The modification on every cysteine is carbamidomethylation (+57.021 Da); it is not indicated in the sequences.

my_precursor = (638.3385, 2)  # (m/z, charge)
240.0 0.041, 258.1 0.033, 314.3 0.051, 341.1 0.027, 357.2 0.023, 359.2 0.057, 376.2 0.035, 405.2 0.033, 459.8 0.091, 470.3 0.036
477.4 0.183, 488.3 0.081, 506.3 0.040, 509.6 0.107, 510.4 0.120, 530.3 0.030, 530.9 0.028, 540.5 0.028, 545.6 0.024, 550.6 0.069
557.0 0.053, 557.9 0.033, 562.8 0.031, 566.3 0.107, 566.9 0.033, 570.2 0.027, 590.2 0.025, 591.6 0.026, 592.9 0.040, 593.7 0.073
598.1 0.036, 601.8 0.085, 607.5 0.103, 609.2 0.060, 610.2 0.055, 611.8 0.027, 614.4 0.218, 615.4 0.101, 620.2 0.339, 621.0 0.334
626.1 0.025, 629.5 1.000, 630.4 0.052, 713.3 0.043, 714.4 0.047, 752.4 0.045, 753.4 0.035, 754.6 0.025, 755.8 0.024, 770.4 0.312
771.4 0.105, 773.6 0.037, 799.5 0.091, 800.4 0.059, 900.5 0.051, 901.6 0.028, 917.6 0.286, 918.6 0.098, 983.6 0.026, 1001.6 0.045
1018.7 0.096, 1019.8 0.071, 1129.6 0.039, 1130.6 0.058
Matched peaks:
| m/z | ion |
|---|---|
| 376.2 | y3 |
| 477.4 | y4 |
| 488.3 | b5-18 |
| 506.3 | b5 |
| 566.3 | y10^2 |
| 614.4 | y5 |
| 615.4 | y5 13C |
| 629.5 | precursor-18^2 |
| 752.4 | y7-18 |
| 770.4 | y7 |
| 771.4 | y7 13C |
| 799.5 | b8 |
| 800.4 | b8 13C |
| 917.6 | y8 |
| 918.6 | y8 13C |
| 983.6 | b10-18 |
| 1018.7 | y9 |
| 1019.8 | y9 13C |
| 1129.6 | b11 |
Shortlist:
1) GSLTFGVHTTQK (99%)
Theoretical neutral mass: 1274.6619 Da | Error: +0.4 ppm | Intensity explained: 53% | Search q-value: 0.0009 | Source protein: Uncharacterized protein (ACA1_236340, L8H3R9) | Position in protein: 97-108 | Precursor neutral mass: 1274.662 Da | Order not shown by the fragments: G1-S2, G6-V7, T10-Q11

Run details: The sample material stems from Acanthamoeba castellanii. Conditions of this sample: strain: ATCC 30010; material: extracellular vesicles from culture supernatant; medium: PYG medium (proteose peptone yeast extract glucose); extract: exosome-like vesicle protein, trypsin digest, desalted. The digesting enzyme was trypsin. The spectra come from LTQ Orbitrap, and fragmentation was by CID. MS2 resolution: low (0.5 m/z tolerance).